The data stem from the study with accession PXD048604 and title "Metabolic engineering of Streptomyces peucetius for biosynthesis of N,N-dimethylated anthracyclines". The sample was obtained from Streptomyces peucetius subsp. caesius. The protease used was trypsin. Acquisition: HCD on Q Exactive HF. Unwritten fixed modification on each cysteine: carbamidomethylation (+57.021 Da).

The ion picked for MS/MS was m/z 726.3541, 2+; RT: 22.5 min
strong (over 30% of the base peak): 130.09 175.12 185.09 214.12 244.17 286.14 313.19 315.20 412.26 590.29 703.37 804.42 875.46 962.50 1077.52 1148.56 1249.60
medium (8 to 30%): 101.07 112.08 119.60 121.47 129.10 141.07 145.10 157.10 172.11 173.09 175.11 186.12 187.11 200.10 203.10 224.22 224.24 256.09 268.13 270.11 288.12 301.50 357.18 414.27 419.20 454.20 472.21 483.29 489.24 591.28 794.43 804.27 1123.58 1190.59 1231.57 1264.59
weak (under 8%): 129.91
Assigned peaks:
101.07  imm. Q
145.10  internal TA-CO
172.11  internal AQ-CO
173.09  internal TA
175.11  a2+
175.12  y1+
185.09  b2-H2O+
200.10  internal AQ
203.10  b2+
270.11  internal TAD-H2O
286.14  b3-H2O+
288.12  internal TAD
357.18  b4-H2O+
472.21  b5-H2O+
489.24  y4+
590.29  y5+
703.37  y6+
804.42  y7+
875.46  y8+
962.50  y9+
1077.52  y10+
1148.56  y11+
1231.57  y12-H2O+
1249.60  y12+
Peptide: TTTADSATITAQDR (confident)
Theoretical neutral mass: 1450.6900 Da; Matched intensity: 57%; Bond coverage: 10 of 13; Source protein: LexA repressor (lexA, A0ABY6IGQ7); Position in protein: 2-15; Protein's organism: Streptomyces peucetius; Order not fixed by the main ion series: A11-D13